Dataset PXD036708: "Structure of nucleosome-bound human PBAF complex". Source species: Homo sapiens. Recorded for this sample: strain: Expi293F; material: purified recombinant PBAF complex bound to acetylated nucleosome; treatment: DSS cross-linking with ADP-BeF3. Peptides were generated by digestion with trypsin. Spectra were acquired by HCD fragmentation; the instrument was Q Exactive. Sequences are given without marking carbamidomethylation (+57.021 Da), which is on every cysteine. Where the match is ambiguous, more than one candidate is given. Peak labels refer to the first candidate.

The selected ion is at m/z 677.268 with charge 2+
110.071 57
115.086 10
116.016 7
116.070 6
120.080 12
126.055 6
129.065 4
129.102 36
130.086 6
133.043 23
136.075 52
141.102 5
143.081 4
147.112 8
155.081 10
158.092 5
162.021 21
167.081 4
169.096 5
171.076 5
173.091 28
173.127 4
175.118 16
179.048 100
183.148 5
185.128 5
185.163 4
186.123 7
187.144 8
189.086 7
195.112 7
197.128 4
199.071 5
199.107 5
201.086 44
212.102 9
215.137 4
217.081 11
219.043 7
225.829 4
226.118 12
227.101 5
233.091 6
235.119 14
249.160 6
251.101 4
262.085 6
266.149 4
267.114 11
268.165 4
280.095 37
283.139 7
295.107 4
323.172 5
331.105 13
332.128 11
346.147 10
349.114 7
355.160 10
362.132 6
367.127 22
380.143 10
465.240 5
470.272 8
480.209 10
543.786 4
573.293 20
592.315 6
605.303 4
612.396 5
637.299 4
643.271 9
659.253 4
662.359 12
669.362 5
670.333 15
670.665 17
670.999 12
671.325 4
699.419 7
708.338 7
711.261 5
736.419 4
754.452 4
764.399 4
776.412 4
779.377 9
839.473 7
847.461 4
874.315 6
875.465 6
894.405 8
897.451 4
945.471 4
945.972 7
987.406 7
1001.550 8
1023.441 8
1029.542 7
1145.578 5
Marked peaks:
179.048  y(1)+
280.095  y(2)+
367.127  y(3)+
480.209  y(4)+
643.271  y(5)+
201.086  b(2)+
332.128  b(3)+
711.261  b(6)+
874.315  b(7)+
987.406  b(8)+
262.085  y(2)-H2O+
349.114  y(3)-H2O+
173.091  a(2)+
362.132  int(YSE-H2O)
380.143  int(YSE)
133.043  imm C(cam)
136.075  imm Y
Proposed peptide: AEMYSEYLSTC
Match confidence: 0.99
Mods: only the fixed ones; Elemental formula: C57H84N12O22S2; Matched intensity: 36%; Bonds covered: 7 of 10; From protein: AT-rich interactive domain-containing protein 2 (ARID2, Q68CP9); Species: Homo sapiens; Neutral mass: 1352.521 Da; Residues the ladder does not order: A1-E2, Y4-E6